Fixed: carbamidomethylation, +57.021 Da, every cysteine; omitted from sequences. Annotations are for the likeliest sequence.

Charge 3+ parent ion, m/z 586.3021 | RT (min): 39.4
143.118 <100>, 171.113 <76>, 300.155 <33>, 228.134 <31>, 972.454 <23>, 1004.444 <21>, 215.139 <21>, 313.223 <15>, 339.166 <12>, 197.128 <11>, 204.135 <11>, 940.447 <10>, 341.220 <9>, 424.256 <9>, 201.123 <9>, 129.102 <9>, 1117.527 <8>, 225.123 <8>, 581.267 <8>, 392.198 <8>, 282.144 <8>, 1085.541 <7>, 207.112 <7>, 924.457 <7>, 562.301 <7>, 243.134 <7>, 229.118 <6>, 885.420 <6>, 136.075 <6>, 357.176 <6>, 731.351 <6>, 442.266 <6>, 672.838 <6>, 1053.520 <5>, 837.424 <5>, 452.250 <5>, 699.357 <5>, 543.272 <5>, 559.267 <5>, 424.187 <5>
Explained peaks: -
Best candidate: no peptide assigned
Neutral mass: 1755.884 Da

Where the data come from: Organisms in this study: Anaerostipes caccae and Pseudoramibacter alactolyticus. Sample details: material: cells; time: mid-exponential phase. Proteins were digested with trypsin. Measured on Q Exactive (HCD).